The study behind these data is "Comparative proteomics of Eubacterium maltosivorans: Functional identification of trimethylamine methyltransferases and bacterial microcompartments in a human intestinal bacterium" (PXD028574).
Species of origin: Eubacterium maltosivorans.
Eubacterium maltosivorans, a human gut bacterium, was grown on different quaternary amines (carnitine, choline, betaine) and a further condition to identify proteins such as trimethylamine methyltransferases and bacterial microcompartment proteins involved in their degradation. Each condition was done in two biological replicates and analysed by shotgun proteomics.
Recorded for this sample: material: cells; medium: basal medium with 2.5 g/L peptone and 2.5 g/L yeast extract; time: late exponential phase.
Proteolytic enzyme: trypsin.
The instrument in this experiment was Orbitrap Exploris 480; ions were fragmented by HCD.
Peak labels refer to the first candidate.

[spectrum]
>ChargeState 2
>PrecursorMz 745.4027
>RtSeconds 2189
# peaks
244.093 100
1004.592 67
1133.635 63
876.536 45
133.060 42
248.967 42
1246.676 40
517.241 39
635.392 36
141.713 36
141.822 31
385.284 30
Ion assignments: y5 635.392, y7 876.536, y8 1004.592, y9 1133.635, b2 244.093
Best candidate: DQLEQQILAIYR
Confidence: 90%
Also possible: -
Elemental formula: C66H108N18O21 | Mass error: -1.9 ppm | Share of listed intensity explained: 55% | Bonds covered: 5 of 11 | Protein: Histidine--tRNA ligase (hisS, A0A4P9C898) | Residues: 22-33